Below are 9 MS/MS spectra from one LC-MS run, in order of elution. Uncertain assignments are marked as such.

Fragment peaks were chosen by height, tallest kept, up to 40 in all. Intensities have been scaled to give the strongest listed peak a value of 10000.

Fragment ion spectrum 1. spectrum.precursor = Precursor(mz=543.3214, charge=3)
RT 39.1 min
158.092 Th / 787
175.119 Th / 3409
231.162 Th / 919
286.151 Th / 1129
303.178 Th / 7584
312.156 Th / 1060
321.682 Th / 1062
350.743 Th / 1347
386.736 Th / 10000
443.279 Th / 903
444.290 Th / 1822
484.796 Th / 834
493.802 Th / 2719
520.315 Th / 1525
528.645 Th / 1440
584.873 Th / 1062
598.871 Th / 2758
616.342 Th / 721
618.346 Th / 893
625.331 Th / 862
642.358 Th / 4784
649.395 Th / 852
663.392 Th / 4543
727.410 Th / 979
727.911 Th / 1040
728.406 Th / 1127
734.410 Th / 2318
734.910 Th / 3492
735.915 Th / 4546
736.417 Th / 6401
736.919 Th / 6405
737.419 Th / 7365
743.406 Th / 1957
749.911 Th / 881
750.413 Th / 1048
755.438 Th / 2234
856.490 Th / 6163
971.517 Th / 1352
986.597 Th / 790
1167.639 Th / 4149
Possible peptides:
  (tmtpro)-RPVDITPLEQR (confident)
Calculated mass: 1626.9378 Da
Source protein: Coiled-coil domain-containing protein 90B, mitochondrial (Ccdc90b, Q8C3X2)
Location: 47-57
Annotation:
- y1-NH3, 158.092
- y1, 175.119
- b1²⁺, 231.162
- y2-NH3, 286.151
- y2, 303.178
- internal PVD, 312.156
- y5²⁺, 321.682
- b4²⁺, 386.736
- b5²⁺, 443.279
- b6-H2O²⁺, 484.796
- b6²⁺, 493.802
- b8²⁺, 598.871
- y5-NH3, 625.331
- y5, 642.358
- b9²⁺, 663.392
- y6, 743.406
- b4-NH3, 755.438
- y7, 856.490
- y8, 971.517
- b6, 986.597
- y10, 1167.639

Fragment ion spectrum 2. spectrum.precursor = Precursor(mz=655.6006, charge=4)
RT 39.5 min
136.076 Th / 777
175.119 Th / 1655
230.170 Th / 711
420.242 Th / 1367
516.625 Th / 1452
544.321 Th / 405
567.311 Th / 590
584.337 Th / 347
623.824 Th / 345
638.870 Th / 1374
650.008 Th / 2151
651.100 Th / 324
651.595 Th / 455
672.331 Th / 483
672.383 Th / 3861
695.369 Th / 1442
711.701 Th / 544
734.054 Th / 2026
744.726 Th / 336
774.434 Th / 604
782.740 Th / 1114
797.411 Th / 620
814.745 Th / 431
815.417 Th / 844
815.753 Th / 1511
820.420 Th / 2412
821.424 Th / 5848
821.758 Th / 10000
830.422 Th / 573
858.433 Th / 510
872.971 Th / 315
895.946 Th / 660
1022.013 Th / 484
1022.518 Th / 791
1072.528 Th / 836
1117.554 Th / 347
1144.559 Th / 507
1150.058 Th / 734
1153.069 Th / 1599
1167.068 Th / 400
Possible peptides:
  (tmtpro)-DFQYVDRDGK(tmtpro)DQGVNVR (confident)
Calculated mass: 2618.3698 Da
Source protein: Epsin-1 (Epn1, Q80VP1)
Location: 108-124
Annotation:
- imm Y, 136.076
- y1, 175.119
- b1, 420.242
- y11³⁺, 516.625
- y5, 544.321
- b2, 567.311
- y9²⁺, 638.870
- b11³⁺, 650.008
- prec-H2O⁴⁺, 651.100
- b8²⁺, 672.331
- y6, 672.383
- b3, 695.369
- b13³⁺, 711.701
- y16³⁺, 734.054
- b14³⁺, 744.726
- y11²⁺, 774.434
- b15³⁺, 782.740
- b16³⁺, 815.753
- b4, 858.433
- y13-NH3²⁺, 872.971
- b6, 1072.528

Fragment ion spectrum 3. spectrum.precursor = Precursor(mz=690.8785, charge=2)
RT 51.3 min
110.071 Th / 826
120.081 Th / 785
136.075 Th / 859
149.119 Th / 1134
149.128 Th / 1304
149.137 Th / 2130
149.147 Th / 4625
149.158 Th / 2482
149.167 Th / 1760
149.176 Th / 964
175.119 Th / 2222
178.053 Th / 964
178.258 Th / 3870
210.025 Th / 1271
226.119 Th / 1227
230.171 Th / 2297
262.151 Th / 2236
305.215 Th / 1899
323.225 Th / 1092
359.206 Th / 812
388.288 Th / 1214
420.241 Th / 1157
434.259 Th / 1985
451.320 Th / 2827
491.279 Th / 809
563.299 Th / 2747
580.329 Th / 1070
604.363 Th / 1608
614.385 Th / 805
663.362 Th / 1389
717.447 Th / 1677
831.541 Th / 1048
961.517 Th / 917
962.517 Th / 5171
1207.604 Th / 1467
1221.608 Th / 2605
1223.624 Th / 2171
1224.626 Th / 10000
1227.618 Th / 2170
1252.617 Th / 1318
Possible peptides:
  (tmtpro)-DALLLC(cam)ESR (probable)
Calculated mass: 1379.7403 Da
Source protein: C-type mannose receptor 2 (Mrc2, Q64449)
Location: 1147-1155
Annotation:
- y1, 175.119
- y2, 262.151
- whole tag, 305.215
- b1, 420.241
- b2, 491.279
- b3, 604.363
- b4, 717.447
- y8, 961.517

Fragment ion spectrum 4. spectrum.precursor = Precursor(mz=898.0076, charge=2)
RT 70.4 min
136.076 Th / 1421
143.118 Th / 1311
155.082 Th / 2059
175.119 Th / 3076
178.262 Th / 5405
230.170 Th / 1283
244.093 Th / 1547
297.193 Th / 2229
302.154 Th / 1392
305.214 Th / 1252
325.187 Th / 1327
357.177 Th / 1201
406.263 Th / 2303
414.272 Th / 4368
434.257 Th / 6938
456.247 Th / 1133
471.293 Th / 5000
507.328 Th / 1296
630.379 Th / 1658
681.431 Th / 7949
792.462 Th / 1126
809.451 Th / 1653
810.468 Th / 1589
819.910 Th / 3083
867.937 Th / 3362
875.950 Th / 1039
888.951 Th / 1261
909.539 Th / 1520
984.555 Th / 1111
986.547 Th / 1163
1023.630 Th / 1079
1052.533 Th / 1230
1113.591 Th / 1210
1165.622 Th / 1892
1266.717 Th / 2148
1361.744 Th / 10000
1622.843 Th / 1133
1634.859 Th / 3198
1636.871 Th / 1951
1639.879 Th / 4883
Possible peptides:
  (tmtpro)-EPVLNEISATYVR (probable)
Calculated mass: 1793.9848 Da
Source protein: Nicotinamide/nicotinic acid mononucleotide adenylyltransferase 3 (Nmnat3, Q99JR6)
Location: 193-205
Annotation:
- imm Y, 136.076
- y1, 175.119
- whole tag, 305.214
- internal LNE, 357.177
- a1, 406.263
- b1, 434.257
- internal VLNE, 456.247
- b3, 630.379
- y7, 809.451
- b6, 986.547
- y9, 1052.533
- y10, 1165.622
- y12, 1361.744

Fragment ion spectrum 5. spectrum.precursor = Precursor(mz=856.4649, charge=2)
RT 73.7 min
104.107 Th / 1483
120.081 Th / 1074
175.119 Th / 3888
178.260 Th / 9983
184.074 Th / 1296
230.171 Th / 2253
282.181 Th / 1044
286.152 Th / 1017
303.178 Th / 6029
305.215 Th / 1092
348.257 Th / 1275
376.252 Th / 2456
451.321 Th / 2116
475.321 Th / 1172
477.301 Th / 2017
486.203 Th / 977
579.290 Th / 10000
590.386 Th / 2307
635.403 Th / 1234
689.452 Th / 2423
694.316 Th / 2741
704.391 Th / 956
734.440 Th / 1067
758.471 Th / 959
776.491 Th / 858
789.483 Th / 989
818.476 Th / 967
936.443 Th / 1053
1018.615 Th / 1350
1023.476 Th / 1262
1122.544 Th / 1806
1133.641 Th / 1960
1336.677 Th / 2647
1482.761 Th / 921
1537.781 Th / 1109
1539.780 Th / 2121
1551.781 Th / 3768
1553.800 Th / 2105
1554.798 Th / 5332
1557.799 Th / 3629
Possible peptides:
  (tmtpro)-ATIVSLEDFEQR (confident)
Calculated mass: 1710.9113 Da
Source protein: Nuclear distribution protein nudE-like 1 (Ndel1, Q9ERR1)
Location: 131-142
Annotation:
- imm F, 120.081
- y1, 175.119
- y2-NH3, 286.152
- y2, 303.178
- whole tag, 305.215
- a1, 348.257
- b1, 376.252
- b2, 477.301
- y4, 579.290
- b3, 590.386
- b4, 689.452
- y5, 694.316
- b5-H2O, 758.471
- b5, 776.491
- y7, 936.443
- b7, 1018.615
- y8, 1023.476
- y9, 1122.544
- b8, 1133.641
- y11, 1336.677

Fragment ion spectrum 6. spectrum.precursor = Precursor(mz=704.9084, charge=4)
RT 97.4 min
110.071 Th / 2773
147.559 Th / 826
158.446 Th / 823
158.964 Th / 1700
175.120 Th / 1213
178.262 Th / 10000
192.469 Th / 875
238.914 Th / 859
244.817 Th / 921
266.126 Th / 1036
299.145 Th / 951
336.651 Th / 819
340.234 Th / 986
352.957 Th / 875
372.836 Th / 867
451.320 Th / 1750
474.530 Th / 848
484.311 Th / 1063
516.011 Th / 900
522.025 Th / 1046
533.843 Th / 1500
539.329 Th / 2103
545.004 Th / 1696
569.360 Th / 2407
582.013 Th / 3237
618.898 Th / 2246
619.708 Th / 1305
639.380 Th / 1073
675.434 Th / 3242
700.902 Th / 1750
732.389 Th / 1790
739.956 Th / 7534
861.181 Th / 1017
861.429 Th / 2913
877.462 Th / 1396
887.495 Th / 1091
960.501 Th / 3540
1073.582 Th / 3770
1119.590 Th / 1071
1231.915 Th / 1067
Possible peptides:
  (tmtpro)-EK(tmtpro)TVAVLEHQLVEVEETVR (confident)
Calculated mass: 2815.5941 Da
Source protein: Tripartite motif-containing protein 72 (Trim72, Q1XH17)
Location: 148-166
Annotation:
- imm H, 110.071
- y1, 175.120
- internal HQ, 266.126
- b3²⁺, 484.311
- b4²⁺, 533.843
- b9³⁺, 539.329
- b5²⁺, 569.360
- b10³⁺, 582.013
- b6²⁺, 618.898
- b11³⁺, 619.708
- b7²⁺, 675.434
- y6, 732.389
- b8²⁺, 739.956
- y7, 861.429
- y8, 960.501
- y9, 1073.582

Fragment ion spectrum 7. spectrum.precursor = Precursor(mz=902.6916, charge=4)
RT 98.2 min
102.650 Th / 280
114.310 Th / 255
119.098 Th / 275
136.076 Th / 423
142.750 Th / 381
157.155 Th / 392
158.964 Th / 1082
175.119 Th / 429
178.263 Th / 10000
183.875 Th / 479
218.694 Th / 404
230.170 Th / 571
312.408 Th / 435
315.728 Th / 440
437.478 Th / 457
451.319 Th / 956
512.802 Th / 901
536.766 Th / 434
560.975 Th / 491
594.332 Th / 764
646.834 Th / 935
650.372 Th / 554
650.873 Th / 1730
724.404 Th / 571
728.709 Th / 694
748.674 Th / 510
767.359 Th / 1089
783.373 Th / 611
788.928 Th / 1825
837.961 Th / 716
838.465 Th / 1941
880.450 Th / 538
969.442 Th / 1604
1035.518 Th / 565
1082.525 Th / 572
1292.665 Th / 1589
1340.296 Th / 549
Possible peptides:
  (tmtpro)-DGK(tmtpro)DYIFEVM(ox)DC(cam)SMPLIGEHQVEDR (possible)
  (tmtpro)-DGK(tmtpro)DYIFEVMDC(cam)SM(ox)PLIGEHQVEDR (possible)
The fragments leave the site open.
Source protein: Synapsin-2 (Syn2, Q64332)
Location: 380-404
Annotation for the first candidate:
- imm Y, 136.076
- y1, 175.119
- b4²⁺, 512.802
- b5²⁺, 594.332
- y11²⁺, 646.834
- b6²⁺, 650.873
- b7²⁺, 724.404
- y6, 783.373
- b8²⁺, 788.928
- b9²⁺, 838.465
- y8, 969.442
- y9, 1082.525
- y11, 1292.665

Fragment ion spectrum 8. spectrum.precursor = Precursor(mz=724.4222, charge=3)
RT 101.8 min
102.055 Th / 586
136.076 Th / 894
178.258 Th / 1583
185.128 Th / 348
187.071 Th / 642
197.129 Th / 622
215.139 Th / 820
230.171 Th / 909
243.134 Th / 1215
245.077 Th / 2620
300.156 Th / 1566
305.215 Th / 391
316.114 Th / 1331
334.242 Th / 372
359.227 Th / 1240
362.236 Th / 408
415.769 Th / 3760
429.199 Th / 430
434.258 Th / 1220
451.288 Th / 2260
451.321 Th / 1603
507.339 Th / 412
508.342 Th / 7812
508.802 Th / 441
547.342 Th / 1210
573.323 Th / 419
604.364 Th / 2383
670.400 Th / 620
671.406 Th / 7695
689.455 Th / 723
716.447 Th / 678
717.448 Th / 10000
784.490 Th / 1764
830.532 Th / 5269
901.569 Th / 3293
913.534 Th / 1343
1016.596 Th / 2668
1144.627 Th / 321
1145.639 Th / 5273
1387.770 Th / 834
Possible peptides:
  (tmtpro)-EIGLLADEIEIYGK(tmtpro) (confident)
Calculated mass: 2170.2382 Da
Source protein: Monofunctional C1-tetrahydrofolate synthase, mitochondrial (Mthfd1l, Q3V3R1)
Location: 379-392
Annotation:
- imm E, 102.055
- imm Y, 136.076
- internal LA, 185.128
- internal AD, 187.071
- internal EI-CO, 215.139
- internal EI, 243.134
- internal DE, 245.077
- internal LAD, 300.156
- whole tag, 305.215
- internal ADE, 316.114
- internal LADE, 429.199
- b1, 434.258
- y1, 451.321
- y2, 508.342
- b2, 547.342
- b3, 604.364
- y3, 671.406
- a4, 689.455
- b4, 717.448
- y4, 784.490
- b5, 830.532
- b6, 901.569
- y5, 913.534
- b7, 1016.596
- b8, 1145.639
- b10, 1387.770

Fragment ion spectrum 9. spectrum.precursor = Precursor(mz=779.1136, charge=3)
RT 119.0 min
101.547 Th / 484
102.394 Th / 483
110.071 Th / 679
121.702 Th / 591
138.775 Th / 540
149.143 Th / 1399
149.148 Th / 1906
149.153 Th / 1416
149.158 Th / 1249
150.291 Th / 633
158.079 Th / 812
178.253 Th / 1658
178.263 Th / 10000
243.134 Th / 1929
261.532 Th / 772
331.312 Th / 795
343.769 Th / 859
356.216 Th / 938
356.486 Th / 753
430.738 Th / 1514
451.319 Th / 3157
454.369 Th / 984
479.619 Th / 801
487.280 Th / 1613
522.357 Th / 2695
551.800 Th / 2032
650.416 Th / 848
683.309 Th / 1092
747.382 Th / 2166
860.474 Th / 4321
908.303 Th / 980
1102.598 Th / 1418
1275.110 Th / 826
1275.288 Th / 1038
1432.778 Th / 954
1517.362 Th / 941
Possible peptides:
  (tmtpro)-ESPELLELIEDLQAK(tmtpro) (probable)
Calculated mass: 2334.3179 Da
Source protein: Something about silencing protein 10 (Utp3, Q9JI13)
Location: 218-232
Annotation:
- internal ELL, 356.216
- y1, 451.319
- y2, 522.357
- y3, 650.416
- b4, 747.382
- b5, 860.474
- b7, 1102.598

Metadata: organism=Mus musculus. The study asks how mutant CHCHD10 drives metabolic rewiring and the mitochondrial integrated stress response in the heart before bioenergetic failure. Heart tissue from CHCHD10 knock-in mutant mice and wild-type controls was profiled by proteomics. Sample conditions: material: heart. Enzyme: trypsin. The instrument was Orbitrap Fusion Lumos, and the fragmentation method was HCD.